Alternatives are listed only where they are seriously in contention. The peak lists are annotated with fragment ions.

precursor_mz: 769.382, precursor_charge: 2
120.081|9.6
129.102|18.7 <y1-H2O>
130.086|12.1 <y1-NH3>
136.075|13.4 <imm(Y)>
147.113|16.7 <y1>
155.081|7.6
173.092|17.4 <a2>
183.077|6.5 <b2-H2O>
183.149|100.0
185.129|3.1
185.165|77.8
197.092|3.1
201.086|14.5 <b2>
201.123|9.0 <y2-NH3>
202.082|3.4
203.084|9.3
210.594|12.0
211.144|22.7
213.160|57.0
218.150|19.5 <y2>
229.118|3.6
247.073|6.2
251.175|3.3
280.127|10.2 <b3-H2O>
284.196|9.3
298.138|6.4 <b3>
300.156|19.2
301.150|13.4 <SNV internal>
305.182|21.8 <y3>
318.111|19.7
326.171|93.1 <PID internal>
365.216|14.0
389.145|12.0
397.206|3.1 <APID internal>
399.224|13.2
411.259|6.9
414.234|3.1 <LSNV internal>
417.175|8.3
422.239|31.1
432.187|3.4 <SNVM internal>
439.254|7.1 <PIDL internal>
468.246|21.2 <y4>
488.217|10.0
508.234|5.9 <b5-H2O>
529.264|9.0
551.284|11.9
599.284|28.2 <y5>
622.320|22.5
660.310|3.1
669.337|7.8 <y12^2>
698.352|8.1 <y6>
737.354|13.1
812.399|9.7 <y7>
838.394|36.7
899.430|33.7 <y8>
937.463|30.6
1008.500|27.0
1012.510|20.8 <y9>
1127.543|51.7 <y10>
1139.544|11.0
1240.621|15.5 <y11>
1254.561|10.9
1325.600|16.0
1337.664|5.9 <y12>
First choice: EAPIDLSNVMYSAK
Match probability: 0.99
PTMs: none
Formula: C67H108N16O23S
Matched intensity: 43%
Bond coverage: 12 of 13

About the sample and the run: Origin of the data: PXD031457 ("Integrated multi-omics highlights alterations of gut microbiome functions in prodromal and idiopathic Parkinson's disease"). Experimental condition: organism: human gut metagenome; material: feces; clinical group: idiopathic REM sleep behaviour disorder. The digest was prepared with trypsin. The peptides were measured on Q Exactive HF.